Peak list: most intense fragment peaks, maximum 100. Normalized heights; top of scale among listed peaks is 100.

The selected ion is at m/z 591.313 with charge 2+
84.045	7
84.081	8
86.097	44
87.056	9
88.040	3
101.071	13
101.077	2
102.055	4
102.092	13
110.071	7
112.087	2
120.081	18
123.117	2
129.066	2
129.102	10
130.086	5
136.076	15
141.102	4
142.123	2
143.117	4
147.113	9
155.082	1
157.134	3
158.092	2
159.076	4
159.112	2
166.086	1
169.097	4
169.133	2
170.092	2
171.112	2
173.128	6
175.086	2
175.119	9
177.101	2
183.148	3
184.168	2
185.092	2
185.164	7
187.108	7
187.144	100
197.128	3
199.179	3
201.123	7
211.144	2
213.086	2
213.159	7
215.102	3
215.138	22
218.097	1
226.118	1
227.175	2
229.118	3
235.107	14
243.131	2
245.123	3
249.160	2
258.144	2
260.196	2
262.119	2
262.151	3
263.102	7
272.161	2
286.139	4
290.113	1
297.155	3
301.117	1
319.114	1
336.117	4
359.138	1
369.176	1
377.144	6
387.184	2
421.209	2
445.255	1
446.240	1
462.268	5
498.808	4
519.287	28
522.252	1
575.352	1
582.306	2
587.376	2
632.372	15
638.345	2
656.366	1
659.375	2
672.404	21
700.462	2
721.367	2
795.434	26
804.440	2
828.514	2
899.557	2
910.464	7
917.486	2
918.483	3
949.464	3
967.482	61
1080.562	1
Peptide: TLGDYLGSLSR
Assignment confidence: 99%
Matched intensity: 58%; Cleavages seen: 9 of 10; Order not shown by the fragments: S8-L9
Assigned peaks:
imm. L/I: 86.097
imm. D: 88.040
imm. R-NH3: 112.087
imm. Y: 136.076
int(LG-CO): 143.117
y1-NH3: 158.092
int(LG): 171.112
int(SL-CO): 173.128
y1: 175.119
a2: 187.144
b2-H2O: 197.128
int(SL): 201.123
b2: 215.138
y2-NH3: 245.123
int(LGS): 258.144
y2: 262.151
b3: 272.161
int(LGD): 286.139
int(GDY): 336.117
b4-H2O: 369.176
b4: 387.184
int(YLGS): 421.209
y4: 462.268
y5: 519.287
precursor-H2O++: 582.306
y6: 632.372
y7: 795.434
y8: 910.464
y9-H2O: 949.464
y9: 967.482
y10: 1080.562
Further peaks fit a co-eluting peptide: DAPAQIVEVLK, charge 2, m/z 591.84; its peaks: y1 147.113, y2 260.196, y5 587.376, y6 700.462, y7 828.514, y8 899.557

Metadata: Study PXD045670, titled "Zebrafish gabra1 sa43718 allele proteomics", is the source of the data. Source organism: Danio rerio. Sample details: material: whole brain homogenate. The peptides come from proteins digested with trypsin. Instrument | Q Exactive.